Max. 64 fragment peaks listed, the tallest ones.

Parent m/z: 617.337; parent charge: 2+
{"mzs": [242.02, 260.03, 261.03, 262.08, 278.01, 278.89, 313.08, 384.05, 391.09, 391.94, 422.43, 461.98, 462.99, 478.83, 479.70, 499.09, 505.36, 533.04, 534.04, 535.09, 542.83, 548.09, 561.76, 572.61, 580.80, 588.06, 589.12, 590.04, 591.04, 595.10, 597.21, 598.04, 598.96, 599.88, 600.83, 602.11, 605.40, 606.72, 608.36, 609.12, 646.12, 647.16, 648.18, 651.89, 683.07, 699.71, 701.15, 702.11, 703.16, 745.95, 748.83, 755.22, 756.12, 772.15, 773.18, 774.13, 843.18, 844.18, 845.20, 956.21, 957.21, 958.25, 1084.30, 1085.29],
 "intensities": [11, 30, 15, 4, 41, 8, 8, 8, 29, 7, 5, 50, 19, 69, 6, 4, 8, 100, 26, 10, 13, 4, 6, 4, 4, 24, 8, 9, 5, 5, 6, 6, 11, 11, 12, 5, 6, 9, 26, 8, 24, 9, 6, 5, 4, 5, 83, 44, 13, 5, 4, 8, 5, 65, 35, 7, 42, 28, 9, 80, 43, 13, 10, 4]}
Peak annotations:
y2 +QM: 278.01
y3 +I: 391.09
y4 +A: 461.98
y5 +A: 533.04
y6 +L: 646.12
b5: 588.06
b6 +L: 701.15
b7 +A: 772.15
b8 +A: 843.18
b9 +I: 956.21
b10 +Q: 1084.30
b6-H2O: 683.07
b7-NH3: 755.22
p-H2O 2+: 608.36
y3 13C: 391.94
y4 13C: 462.99
y5 13C: 534.04
b5 13C: 589.12
y6 13C: 647.16
b6 13C: 702.11
b7-NH3 13C: 756.12
b7 13C: 773.18
b8 13C: 844.18
b9 13C: 957.21
b10 13C: 1085.29
Best candidate: QAQFLLAAIQM (98%)
Mods: none | Theoretical neutral mass: 1232.6587 Da | Measured neutral mass: 1232.659 Da | Termini: one end was not made by the enzyme

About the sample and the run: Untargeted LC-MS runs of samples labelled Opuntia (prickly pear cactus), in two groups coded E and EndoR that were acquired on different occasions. The proteins underwent trypsin digestion. Peptides were fragmented with CID. Low-resolution MS/MS; allow 0.5 m/z on fragment masses.